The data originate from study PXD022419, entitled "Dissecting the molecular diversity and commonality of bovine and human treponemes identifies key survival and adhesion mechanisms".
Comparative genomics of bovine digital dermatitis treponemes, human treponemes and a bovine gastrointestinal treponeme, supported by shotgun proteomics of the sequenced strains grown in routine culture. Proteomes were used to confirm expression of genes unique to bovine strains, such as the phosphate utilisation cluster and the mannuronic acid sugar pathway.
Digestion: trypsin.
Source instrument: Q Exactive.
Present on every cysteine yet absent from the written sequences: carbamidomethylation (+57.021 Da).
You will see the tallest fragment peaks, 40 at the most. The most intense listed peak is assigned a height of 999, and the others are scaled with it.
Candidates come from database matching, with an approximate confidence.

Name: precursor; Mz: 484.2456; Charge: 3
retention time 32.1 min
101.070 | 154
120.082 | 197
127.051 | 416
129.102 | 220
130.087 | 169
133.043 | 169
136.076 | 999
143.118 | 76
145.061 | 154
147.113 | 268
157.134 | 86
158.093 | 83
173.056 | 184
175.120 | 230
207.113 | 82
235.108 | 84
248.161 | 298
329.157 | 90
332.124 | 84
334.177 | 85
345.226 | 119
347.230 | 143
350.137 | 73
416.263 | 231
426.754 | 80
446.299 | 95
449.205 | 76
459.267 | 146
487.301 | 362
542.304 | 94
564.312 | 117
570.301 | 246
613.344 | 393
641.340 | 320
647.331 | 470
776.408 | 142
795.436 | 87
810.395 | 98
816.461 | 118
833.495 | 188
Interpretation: GRDLQAYCAAGIR (prob. 0.99)
Modified residues: only the fixed ones | Monoisotopic mass: 1449.7147 Da | Explained intensity: 55% | Cleavages seen: 8 of 12 | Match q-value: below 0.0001 | Measured neutral mass: 1449.715 Da
Identified fragments:
101.070  imm Q
133.043  imm C(cam)
136.076  imm Y
158.093  y_1-NH3
175.120  y_1
207.113  int(AY-CO)
235.108  int(AY)
329.157  b_3
345.226  y_3
416.263  y_4
487.301  y_5
542.304  a_5
570.301  b_5
613.344  a_6
641.340  b_6
647.331  y_6
810.395  y_7